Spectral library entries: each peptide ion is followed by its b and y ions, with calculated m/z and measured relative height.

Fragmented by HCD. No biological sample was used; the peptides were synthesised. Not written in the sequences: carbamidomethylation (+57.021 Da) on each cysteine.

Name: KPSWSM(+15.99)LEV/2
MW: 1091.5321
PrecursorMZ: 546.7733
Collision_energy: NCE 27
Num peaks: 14
118.086 42 y1+
226.155 9 b2+
247.129 12 y2+
313.187 3 b3+
360.213 5 y3+
367.171 23 b6++
423.713 20 b7++
488.234 37 b8++
499.266 12 b4+
586.298 7 b5+
594.280 3 y5+
733.334 76 b6+
846.418 100 b7+
975.460 80 b8+

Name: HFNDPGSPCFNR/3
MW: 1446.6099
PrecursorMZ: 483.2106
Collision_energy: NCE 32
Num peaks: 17
175.119 25 y1+
285.135 28 b2+
289.162 5 y2+
298.634 2 y4++
306.132 4 b5++
334.643 2 b6++
347.160 66 y5++
390.677 3 y6++
399.178 7 b3+
436.230 37 y3+
514.204 100 b4+
596.261 72 y4+
668.279 34 b6+
693.314 81 y5+
755.311 6 b7+
780.346 8 y6+
837.367 4 y7+

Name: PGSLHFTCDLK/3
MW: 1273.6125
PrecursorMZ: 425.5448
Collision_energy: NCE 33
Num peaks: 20
147.113 100 y1+
155.081 21 b2+
242.114 25 b3+
246.632 29 b5++
260.197 96 y2+
320.166 17 b6++
355.198 18 b4+
370.690 6 b7++
375.224 12 y3+
450.705 4 b8++
460.718 24 y7++
492.257 33 b5+
508.219 24 b9++
535.254 15 y4+
589.287 23 y10++
636.302 31 y5+
639.325 7 b6+
783.371 37 y6+
920.429 9 y7+
1015.430 7 b9+

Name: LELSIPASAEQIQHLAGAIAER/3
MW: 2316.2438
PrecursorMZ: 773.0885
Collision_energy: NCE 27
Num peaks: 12
243.134 12 b2+
344.193 6 y7++
356.218 4 b3+
443.250 5 b4+
556.334 2 b5+
687.378 3 y7+
797.421 3 y15++
881.466 100 y17++
937.521 3 y9+
938.008 4 y18++
981.524 8 y19++
1038.066 7 y20++

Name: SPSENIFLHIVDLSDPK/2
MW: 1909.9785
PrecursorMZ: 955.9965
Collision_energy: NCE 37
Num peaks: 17
147.113 21 y1+
185.092 16 b2+
244.166 100 y2+
272.124 4 b3+
401.167 4 b4+
513.256 2 b9++
515.210 15 b5+
559.309 8 y5+
628.294 8 b6+
674.336 4 y6+
773.404 4 y7+
886.488 3 y8+
888.446 3 b8+
1023.547 11 y9+
1025.505 12 b9+
1136.631 3 y10+
1283.699 7 y11+

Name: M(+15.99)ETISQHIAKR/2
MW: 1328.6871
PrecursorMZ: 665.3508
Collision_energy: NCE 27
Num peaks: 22
175.119 43 y1+
277.085 49 b2+
303.214 13 y2+
374.251 44 y3+
378.133 32 b3+
420.246 8 y7++
476.788 10 y8++
487.335 24 y4+
491.217 7 b4+
527.312 69 y9++
578.249 6 b5+
591.833 6 y10++
624.394 34 y5+
752.453 25 y6+
839.485 100 y7+
843.367 15 b7+
952.569 43 y8+
956.451 23 b8+
1027.488 6 b9+
1053.616 44 y9+
1155.583 21 b10+
1182.659 7 y10+

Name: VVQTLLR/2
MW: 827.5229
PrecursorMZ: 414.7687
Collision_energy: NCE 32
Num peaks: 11
175.119 23 y1+
199.144 16 b2+
251.671 1 y4++
288.203 11 y2+
315.700 1 y5++
327.203 1 b3+
365.235 1 y6++
401.287 10 y3+
502.335 41 y4+
630.393 100 y5+
729.462 18 y6+

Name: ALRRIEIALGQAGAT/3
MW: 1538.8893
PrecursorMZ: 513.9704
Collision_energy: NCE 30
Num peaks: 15
120.066 24 y1+
185.128 1 b2+
191.103 6 y2+
248.124 1 y3+
319.161 1 y4+
341.230 1 b3+
370.232 2 b6++
462.293 3 b8++
518.835 8 b9++
547.346 16 b10++
611.375 71 b11++
646.893 23 b12++
675.404 100 b13++
710.923 34 b14++
739.457 1 b6+

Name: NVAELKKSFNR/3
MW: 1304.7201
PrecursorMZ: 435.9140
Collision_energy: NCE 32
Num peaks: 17
175.119 8 y1+
214.119 11 b2+
285.156 1 b3+
289.162 5 y2+
326.182 3 y5++
390.230 16 y6++
414.198 1 b4+
436.230 13 y3+
446.772 29 y7++
511.293 14 y8++
523.262 61 y4+
546.812 100 y9++
596.346 11 y10++
651.357 73 y5+
779.452 24 y6+
892.536 12 y7+
1021.579 2 y8+

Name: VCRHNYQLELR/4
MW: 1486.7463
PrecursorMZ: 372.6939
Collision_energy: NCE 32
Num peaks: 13
175.119 100 y1+
223.108 4 b5+++
277.137 7 b4++
288.203 85 y2+
334.158 48 b5++
415.690 35 b6++
416.207 16 b3+
417.246 41 y3+
479.719 26 b7++
530.330 12 y4+
553.266 19 b4+
667.309 17 b5+
830.373 7 b6+